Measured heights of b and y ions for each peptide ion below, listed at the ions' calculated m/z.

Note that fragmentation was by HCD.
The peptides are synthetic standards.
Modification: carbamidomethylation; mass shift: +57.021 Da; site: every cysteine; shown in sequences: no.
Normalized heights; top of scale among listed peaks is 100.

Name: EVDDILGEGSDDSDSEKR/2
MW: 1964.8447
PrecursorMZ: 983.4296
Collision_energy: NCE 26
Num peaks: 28
175.119 15 y1
229.118 2 b2
303.214 12 y2
344.145 9 b3
459.172 35 b4
519.289 23 y4
572.256 49 b5
634.315 3 y5
641.263 7 y12(2+)
685.340 26 b6
697.805 21 y13(2+)
721.348 32 y6
742.362 10 b7
754.347 40 y14(2+)
811.861 35 y15(2+)
836.374 23 y7
869.374 38 y16(2+)
871.404 22 b8
918.908 8 y17(2+)
928.426 3 b9
951.401 13 y8
1038.433 11 y9
1095.455 72 y10
1130.485 3 b11
1224.497 19 y11
1245.512 7 b12
1281.519 100 y12
1394.603 47 y13

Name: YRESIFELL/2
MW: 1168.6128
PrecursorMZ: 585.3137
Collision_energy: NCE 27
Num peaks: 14
132.102 14 y1
245.186 23 y2
320.172 1 b2
374.229 1 y3
398.703 3 b6(2+)
449.214 8 b3
463.224 14 b7(2+)
519.766 6 b8(2+)
521.297 1 y4
536.246 1 b4
649.330 15 b5
796.399 18 b6
925.441 100 b7
1038.526 27 b8

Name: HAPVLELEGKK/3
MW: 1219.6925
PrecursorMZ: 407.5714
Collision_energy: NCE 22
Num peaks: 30
147.113 5 y1
166.618 1 y3(2+)
203.116 1 b4(2+)
209.103 23 b2
231.140 1 y4(2+)
259.658 8 b5(2+)
275.208 1 y2
287.682 29 y5(2+)
306.156 2 b3
324.179 12 b6(2+)
332.229 23 y3
352.203 11 y6(2+)
380.721 4 b7(2+)
405.224 100 b4
408.745 13 y7(2+)
445.243 1 b8(2+)
458.279 1 y8(2+)
461.272 45 y4
506.806 22 y9(2+)
518.309 50 b5
537.801 1 b10(2+)
542.324 8 y10(2+)
574.356 49 y5
647.351 46 b6
703.398 30 y6
760.435 5 b7
816.483 5 y7
889.478 1 b8
915.551 1 y8
946.499 1 b9

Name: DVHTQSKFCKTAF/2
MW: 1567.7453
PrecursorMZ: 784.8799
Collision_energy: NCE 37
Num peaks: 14
166.086 23 y1
352.162 100 b3
453.209 25 b4
466.266 12 y4
581.268 11 b5
616.298 6 b10(2+)
626.297 8 y5
666.822 8 b11(2+)
668.300 8 b6
773.365 5 y6
796.395 7 b7
901.460 7 y7
988.492 7 y8
1217.598 8 y10

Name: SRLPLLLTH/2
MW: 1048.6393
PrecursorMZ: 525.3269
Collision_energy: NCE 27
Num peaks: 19
156.077 100 y1
244.140 4 b2
257.124 49 y2
340.726 2 b6(2+)
347.218 1 y6(2+)
357.224 3 b3
370.208 11 y3
397.268 5 b7(2+)
403.760 1 y7(2+)
447.792 6 b8(2+)
454.277 1 b4
483.293 4 y4
567.361 8 b5
596.377 1 y5
680.445 24 b6
693.429 4 y6
793.529 43 b7
806.513 3 y7
894.577 52 b8

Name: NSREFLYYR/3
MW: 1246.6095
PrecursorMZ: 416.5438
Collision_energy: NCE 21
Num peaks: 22
169.595 1 y2(2+)
175.119 3 y1
202.082 1 b2
244.117 1 b4(2+)
251.126 13 y3(2+)
307.668 6 y4(2+)
317.651 4 b5(2+)
338.182 29 y2
358.183 1 b3
374.193 2 b6(2+)
381.203 1 y5(2+)
455.725 1 b7(2+)
487.226 5 b4
501.246 100 y3
523.775 6 y7(2+)
567.291 28 y8(2+)
614.330 16 y4
634.294 33 b5
747.378 11 b6
761.398 1 y5
890.441 1 y6
910.442 1 b7

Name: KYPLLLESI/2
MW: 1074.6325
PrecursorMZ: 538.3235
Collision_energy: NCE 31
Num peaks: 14
132.102 63 y1
219.134 100 y2
292.166 13 b2
348.177 9 y3
364.739 3 b6(2+)
389.218 2 b3
429.260 3 b7(2+)
461.261 3 y4
502.302 8 b4
615.386 55 b5
728.471 42 b6
784.482 6 y7
857.513 35 b7
944.545 20 b8

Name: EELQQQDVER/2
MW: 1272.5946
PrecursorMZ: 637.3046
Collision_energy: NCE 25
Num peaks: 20
175.119 15 y1
259.092 46 b2
304.162 26 y2
323.661 1 y5(2+)
372.177 12 b3
387.691 3 y6(2+)
403.230 14 y3
451.720 24 y7(2+)
508.262 54 y8(2+)
518.257 42 y4
572.783 3 y9(2+)
628.294 21 b5
646.315 62 y5
756.352 8 b6
774.374 100 y6
871.379 1 b7
902.433 47 y7
970.448 2 b8
1015.517 26 y8
1099.490 1 b9

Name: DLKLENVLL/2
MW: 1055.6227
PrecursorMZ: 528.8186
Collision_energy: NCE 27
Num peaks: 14
132.102 19 y1
229.118 3 b2
245.186 34 y2
344.254 2 y3
357.195 5 b6(2+)
406.729 15 b7(2+)
458.297 1 y4
463.271 4 b8(2+)
470.297 2 b4
599.340 5 b5
713.383 34 b6
812.451 100 b7
828.519 5 y7
925.535 16 b8

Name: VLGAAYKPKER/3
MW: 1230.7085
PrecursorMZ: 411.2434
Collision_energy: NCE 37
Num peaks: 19
175.119 19 y1
213.160 5 b2
265.158 3 y4(2+)
270.181 1 b3
304.162 3 y2
329.206 5 y5(2+)
410.737 3 y6(2+)
432.257 5 y3
446.256 6 y7(2+)
481.775 4 y8(2+)
510.285 14 y9(2+)
529.306 100 b10(2+)
529.309 100 y4
566.827 2 y10(2+)
657.404 28 y5
820.468 21 y6
891.505 10 y7
962.542 2 y8
1019.563 3 y9